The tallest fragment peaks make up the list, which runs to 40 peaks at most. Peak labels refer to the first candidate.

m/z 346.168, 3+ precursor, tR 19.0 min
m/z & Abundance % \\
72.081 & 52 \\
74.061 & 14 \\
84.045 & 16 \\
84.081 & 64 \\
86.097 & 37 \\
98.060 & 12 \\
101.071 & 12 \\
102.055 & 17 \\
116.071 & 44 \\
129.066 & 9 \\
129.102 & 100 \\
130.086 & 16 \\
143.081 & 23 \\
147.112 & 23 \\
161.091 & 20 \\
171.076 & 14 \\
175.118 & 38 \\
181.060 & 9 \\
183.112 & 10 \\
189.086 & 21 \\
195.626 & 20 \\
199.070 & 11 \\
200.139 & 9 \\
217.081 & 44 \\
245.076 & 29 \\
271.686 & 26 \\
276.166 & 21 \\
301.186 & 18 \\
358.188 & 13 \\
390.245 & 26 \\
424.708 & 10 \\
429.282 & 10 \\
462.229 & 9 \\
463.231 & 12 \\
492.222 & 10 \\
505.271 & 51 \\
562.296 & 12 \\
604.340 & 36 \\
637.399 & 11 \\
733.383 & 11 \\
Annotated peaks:
y1	175.12
y3	390.25
y3++	195.63
y4	505.27
y5	604.34
y6	733.38
y7++	424.71
b2	189.09
y6-H2O++	358.19
b2-H2O	171.08
a2	161.09
V immonium	72.08
T immonium	74.06
E-H2O immonium	84.05
K-NH3 immonium	84.08
E immonium	102.06
Peptide candidates:
1. STDEVDSKR (0.99)
Modified residues: none; Elemental formula: C40H69N13O19; Intensity explained: 45%; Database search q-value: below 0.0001; Precursor neutral mass: 1035.482 Da; Order taken from the database: S1-T2, S7-K8

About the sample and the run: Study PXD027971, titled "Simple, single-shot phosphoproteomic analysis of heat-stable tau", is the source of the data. Species in the dataset: Macaca mulatta and Rattus norvegicus. Recorded for this sample: material: dorsolateral prefrontal cortex; time: 25.3 years of age; age group: aged; extract: heat-stable fraction, total lysate (unenriched). The digest was prepared with trypsin. For these measurements the instrument was Q Exactive.